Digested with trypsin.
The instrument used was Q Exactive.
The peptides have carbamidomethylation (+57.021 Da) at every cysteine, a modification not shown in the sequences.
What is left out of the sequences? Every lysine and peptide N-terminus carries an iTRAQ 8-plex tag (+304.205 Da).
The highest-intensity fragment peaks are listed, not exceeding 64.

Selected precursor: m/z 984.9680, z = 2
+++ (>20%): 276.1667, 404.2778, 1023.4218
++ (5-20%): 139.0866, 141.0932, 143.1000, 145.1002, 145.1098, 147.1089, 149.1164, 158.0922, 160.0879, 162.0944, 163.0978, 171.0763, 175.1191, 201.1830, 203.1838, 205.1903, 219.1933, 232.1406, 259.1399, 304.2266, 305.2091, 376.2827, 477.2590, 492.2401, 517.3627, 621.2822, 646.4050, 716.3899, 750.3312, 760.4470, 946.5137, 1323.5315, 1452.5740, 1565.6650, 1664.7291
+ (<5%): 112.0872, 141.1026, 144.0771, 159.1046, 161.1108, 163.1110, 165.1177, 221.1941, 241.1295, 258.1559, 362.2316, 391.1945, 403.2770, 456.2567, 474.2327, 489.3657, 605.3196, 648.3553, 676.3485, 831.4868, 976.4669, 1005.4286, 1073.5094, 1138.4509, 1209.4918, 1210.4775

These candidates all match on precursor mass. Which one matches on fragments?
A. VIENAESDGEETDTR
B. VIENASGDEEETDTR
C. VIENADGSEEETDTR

Answer: C, VIENADGSEEETDTR. In terms of matched b and y ions, the counts are 16 for A, 16 for B and 18 for C.

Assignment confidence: 0.99
Marked peaks: 112.0872 R-NH3 immonium | 158.0922 y1-NH3+ | 175.1191 y1+ | 258.1559 y2-H2O+ | 259.1399 y2-NH3+ | 276.1667 y2+ | 376.2827 a1+ | 391.1945 y3+ | 404.2778 b1+ | 474.2327 y4-H2O+ | 489.3657 a2+ | 492.2401 y4+ | 517.3627 b2+ | 621.2822 y5+ | 646.4050 b3+ | 750.3312 y6+ | 760.4470 b4+ | 831.4868 b5+ | 946.5137 b6+ | 976.4669 parent-NH3++ | 1023.4218 y9+ | 1138.4509 y10+ | 1209.4918 y11+ | 1323.5315 y12+ | 1452.5740 y13+ | 1565.6650 y14+